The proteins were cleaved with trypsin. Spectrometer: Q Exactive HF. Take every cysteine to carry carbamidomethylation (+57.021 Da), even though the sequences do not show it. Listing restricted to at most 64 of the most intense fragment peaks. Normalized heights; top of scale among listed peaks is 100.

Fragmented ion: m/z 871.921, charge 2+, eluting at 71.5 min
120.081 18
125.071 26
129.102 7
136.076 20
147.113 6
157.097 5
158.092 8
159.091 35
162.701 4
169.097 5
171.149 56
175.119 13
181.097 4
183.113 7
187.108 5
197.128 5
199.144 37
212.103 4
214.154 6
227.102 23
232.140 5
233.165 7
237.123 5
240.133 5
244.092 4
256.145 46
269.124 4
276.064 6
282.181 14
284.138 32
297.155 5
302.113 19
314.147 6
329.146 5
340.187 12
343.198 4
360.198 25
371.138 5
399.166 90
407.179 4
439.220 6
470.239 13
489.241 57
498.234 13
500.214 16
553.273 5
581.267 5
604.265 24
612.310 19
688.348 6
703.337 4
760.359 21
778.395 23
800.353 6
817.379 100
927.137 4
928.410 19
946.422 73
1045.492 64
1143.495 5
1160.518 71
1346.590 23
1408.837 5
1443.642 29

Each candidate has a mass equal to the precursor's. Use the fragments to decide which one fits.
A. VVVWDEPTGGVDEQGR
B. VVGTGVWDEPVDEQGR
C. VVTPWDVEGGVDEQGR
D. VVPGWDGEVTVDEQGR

C, i.e. VVTPWDVEGGVDEQGR. Looking at matched b and y ions, we get 9 for A, 7 for B, 14 for C and 7 for D.

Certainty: secure, 99%
Identified fragments: y(8) 817.379; int(PWD) 399.166; y(9) 946.422; y(11) 1160.518; y(10) 1045.492; y(4) 489.241; a(2) 171.149; int(PW-CO) 256.145; b(2) 199.144; Imm-W 159.091; int(PW) 284.138; y(13) 1443.642; y(3) 360.198; y(5) 604.265; y(12) 1346.590; y(7) 760.359; int(WD) 302.113; y(9)-H2O 928.410; int(TPWD) 500.214; b(3)-H2O 282.181; int(PWDV) 498.234; y(1) 175.119; y(1)-NH3 158.092; int(GV-CO) 129.102; y(8)-NH3 800.353; y(2) 232.140; int(GV) 157.097; y(11)-NH3 1143.495; int(GGVD) 329.146; int(EGG) 244.092; y(6) 703.337